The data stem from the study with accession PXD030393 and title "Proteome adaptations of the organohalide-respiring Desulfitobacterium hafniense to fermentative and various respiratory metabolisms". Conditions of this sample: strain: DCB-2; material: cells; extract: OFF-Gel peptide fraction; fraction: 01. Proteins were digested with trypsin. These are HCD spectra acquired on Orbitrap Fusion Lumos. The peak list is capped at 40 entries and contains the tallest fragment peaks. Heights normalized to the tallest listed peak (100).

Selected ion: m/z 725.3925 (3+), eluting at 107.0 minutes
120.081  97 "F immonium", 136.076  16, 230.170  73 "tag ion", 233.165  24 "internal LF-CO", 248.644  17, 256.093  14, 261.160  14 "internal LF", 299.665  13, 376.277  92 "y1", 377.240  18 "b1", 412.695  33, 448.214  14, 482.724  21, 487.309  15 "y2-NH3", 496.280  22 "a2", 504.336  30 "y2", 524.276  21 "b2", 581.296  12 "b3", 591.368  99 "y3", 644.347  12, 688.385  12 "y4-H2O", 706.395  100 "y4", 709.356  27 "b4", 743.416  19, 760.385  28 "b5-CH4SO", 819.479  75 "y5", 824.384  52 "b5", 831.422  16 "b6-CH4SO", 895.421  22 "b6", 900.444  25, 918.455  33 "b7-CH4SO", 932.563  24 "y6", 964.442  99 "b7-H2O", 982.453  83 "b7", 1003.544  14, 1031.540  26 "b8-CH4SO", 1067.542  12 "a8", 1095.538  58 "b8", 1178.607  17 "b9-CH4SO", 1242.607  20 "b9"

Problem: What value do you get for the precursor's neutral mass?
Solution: 2173.156 Da, from (m/z − 1.00728) × 3.

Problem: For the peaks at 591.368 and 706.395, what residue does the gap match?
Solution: Gap 115.027: aspartate (D), residue mass 115.027.

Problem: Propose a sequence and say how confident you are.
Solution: [TMT6plex]-FM[Oxidation]GQDASLFILDSQK[TMT6plex]
Confidence in the match: near certain
Could also be: none

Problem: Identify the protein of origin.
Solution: Methyltransferase type 12 (Dhaf_1649, B8FPH0), residues 185 to 199.

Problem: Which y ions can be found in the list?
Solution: y1, y2, y3, y4, y5 and y6.